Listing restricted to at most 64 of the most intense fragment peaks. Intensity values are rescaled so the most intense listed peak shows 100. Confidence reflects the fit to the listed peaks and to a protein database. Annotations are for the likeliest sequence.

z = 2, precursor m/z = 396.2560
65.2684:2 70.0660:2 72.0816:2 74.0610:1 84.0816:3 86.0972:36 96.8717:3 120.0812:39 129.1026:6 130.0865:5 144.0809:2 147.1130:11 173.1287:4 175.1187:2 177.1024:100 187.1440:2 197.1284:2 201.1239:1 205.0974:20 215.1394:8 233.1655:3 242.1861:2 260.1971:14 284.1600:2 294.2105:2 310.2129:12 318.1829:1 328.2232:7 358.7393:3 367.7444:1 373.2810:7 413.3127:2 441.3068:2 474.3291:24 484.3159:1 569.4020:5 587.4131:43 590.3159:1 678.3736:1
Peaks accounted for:
147.1130	y1
260.1971	y2
373.2810	y3
474.3291	y4
587.4131	y5
294.2105	y5++
367.7444	y6++
205.0974	b2
318.1829	b3
129.1026	y1-H2O
130.0865	y1-NH3
242.1861	y2-H2O
569.4020	y5-H2O
358.7393	y6-H2O++
177.1024	a2
187.1440	internal LT-CO
197.1284	internal LT-H2O
215.1394	internal LT
310.2129	internal LTL-H2O
328.2232	internal LTL
441.3068	internal LTLL
74.0610	Imm-T
84.0816	Imm-K-NH3
86.0972	Imm-L/I
120.0812	Imm-F
Best hit: GFLTLLK
Reliability: 99%
Mods: none
Calculated mass: 790.4953 Da
Mass error: +2.7 ppm
Explained intensity: 93%
Bonds covered: 6 of 6
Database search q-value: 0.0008
Observed mass: 790.497 Da

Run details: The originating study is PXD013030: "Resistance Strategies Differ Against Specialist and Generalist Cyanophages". Sample conditions: organism: Synechococcus; treatment: cyanophage infection. Digestion of the proteins employed trypsin. For these measurements the instrument was Q Exactive and fragmentation was done by HCD.